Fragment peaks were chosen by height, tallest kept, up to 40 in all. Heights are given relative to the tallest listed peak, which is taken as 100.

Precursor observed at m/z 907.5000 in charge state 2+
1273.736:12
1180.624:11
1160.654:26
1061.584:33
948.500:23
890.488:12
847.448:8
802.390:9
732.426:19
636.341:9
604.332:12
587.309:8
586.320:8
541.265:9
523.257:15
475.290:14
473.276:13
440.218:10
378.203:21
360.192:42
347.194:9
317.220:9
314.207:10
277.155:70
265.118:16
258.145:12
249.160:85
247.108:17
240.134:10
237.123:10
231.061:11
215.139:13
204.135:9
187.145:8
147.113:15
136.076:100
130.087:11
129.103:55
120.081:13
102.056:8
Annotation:
m/z 147.113: y1
m/z 347.194: y3
m/z 475.290: y4
m/z 604.332: y5
m/z 732.426: y6
m/z 847.448: y7
m/z 948.500: y8
m/z 1061.584: y9
m/z 1160.654: y10
m/z 1273.736: y11
m/z 277.155: b2
m/z 440.218: b3
m/z 541.265: b4
m/z 129.103: y1-H2O
m/z 130.087: y1-NH3
m/z 258.145: y2-H2O
m/z 586.320: y5-H2O
m/z 587.309: y5-NH3
m/z 523.257: b4-H2O
m/z 636.341: b5-H2O
m/z 249.160: a2
m/z 187.145: internal TL-CO
m/z 215.139: internal TL
m/z 237.123: internal YT-CO
m/z 247.108: internal YT-H2O
m/z 265.118: internal YT
m/z 314.207: internal TLV
m/z 360.192: internal LYT-H2O
m/z 378.203: internal LYT
m/z 102.056: Imm-E
m/z 136.076: Imm-Y
Top candidate: YLYTLVITDKEKAEK [99%]
Calculated mass: 1812.9873 Da
Precursor error: -1.0 ppm
Matched intensity: 88%
Source protein: Large ribosomal subunit protein eL38 (RPL38, P63173)
Taxon: Homo sapiens
Observed mass: 1812.985 Da
Order not fixed by the main ion series: Y1-L2, A13-E14

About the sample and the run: Organism(s): Homo sapiens. Experimental condition: material: peripheral blood mononuclear cells; treatment: inflammatory stimulation plus dexamethasone; extract: nuclear proteins; method: Q Exactive LC-MS/MS. Digestion: trypsin. Acquired with HCD fragmentation.